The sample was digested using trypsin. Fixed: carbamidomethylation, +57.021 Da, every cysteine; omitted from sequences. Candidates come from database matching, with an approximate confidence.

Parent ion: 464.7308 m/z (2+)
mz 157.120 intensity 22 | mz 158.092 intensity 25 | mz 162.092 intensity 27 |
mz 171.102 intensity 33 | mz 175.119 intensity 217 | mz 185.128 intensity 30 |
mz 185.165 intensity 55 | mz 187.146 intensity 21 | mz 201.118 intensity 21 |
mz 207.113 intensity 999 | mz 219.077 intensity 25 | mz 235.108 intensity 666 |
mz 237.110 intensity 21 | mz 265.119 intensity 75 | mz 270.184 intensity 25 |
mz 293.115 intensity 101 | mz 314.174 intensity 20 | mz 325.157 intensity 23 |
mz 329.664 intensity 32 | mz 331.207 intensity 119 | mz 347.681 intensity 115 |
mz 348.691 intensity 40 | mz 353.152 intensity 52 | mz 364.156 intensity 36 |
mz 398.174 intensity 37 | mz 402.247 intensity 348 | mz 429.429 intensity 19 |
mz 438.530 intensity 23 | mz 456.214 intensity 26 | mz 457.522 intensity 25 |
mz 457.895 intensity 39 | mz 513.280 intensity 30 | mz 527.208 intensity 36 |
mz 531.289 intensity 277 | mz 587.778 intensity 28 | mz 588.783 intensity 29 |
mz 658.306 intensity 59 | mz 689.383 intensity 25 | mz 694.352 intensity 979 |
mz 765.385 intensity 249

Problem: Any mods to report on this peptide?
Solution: No, none.

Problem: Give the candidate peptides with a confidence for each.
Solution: YAYEAGVR
Probability correct: 99%

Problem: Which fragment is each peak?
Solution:
175.119,y1
331.207,y3
402.247,y4
531.289,y5
694.352,y6
347.681,y6²⁺
765.385,y7
235.108,b2
398.174,b3
527.208,b4
158.092,y1-NH3
513.280,y5-H2O
207.113,a2
456.214,precursor-NH3²⁺
265.119,internal-YE-CO
293.115,internal-YE